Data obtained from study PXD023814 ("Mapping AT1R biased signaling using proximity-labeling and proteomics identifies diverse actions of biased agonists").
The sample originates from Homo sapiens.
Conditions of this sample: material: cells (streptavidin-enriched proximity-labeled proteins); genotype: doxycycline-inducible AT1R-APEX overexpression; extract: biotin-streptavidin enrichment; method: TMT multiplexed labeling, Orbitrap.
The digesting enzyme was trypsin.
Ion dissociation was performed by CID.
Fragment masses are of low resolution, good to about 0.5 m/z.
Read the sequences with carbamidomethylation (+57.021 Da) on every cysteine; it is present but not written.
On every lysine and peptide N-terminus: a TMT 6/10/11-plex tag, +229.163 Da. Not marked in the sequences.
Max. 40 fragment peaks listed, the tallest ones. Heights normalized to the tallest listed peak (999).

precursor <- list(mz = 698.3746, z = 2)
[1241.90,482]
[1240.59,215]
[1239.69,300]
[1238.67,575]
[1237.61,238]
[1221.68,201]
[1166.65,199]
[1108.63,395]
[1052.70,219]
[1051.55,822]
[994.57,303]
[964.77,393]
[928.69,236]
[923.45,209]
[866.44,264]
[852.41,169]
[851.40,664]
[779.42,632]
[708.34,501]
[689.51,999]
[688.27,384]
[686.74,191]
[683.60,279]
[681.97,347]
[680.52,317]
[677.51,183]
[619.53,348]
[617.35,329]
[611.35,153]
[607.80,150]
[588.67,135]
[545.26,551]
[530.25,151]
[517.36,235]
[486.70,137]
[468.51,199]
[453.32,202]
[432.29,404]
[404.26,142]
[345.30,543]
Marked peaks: 345.30 b1+, 404.26 a2+, 432.29 b2+, 517.36 a3+, 530.25 y5+, 545.26 b3+, 617.35 y6+, 688.27 y7+, 689.51 p-H2O++, 708.34 b4+, 779.42 b5+, 851.40 y8+, 852.41 y8+ isotope, 866.44 b6+, 923.45 b7+, 964.77 y9+, 994.57 b8+, 1051.55 y10+, 1052.70 y10+ isotope, 1108.63 b9+, 1221.68 b10+
Likeliest peptide: DSLYASGANLR
Certainty: 0.99
Monoisotopic mass: 1394.7357 Da
Error: -0.7 ppm
Intensity explained: 64%
Protein's organism: Homo sapiens
Precursor neutral mass: 1394.735 Da